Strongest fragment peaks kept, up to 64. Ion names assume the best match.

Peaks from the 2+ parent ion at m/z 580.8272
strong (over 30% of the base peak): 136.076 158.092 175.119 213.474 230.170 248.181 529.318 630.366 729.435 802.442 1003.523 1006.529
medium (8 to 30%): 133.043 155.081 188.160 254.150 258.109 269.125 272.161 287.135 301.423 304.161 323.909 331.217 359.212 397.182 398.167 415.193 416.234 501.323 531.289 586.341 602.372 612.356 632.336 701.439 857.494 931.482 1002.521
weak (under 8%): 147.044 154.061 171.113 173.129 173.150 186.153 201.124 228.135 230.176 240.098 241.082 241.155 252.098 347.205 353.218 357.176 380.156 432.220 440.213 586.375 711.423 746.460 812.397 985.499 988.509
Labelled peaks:
175.119  y1 +R
304.161  y2 +E
432.220  y3 +Q
531.289  y4 +V
632.336  y5 +T
802.442  y7 +GL
359.212  b1 +(tmt)-E
416.234  b2 +G
529.318  b3 +L
630.366  b4 +T
729.435  b5 +V
857.494  b6 +Q
158.092  y1-17
287.135  y2-17
415.193  y3-17
612.356  b4-18
711.423  b5-18
331.217  a1
501.323  a3
602.372  a4
701.439  a5
171.113  internal GL
173.129  internal TV-28
201.124  internal TV
228.135  internal VQ
240.098  internal QE-18
254.150  internal GLT-18
258.109  internal QE
272.161  internal GLT
357.176  internal VQE
230.170  whole tag
Sequence: (tmt)-EGLTVQER (secure, 99%)
Calculated monoisotopic mass: 1159.6400 Da | Backbone bonds with an ion: 7 of 7 | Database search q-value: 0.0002 | Observed mass: 1159.640 Da

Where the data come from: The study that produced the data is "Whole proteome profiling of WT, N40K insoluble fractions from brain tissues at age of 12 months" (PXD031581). Material from Mus musculus was analysed. Recorded for this sample: run type: fraction series; material: hippocampus; time: 12 months of age; extract: RIPA-insoluble fraction (8 M urea, 2% SDS); tmt mix: wild type and N40K transgenic; fraction: 25. Peptides were produced with trypsin as the protease. The fragmentation method was HCD, and the measurements were made on Q Exactive HF.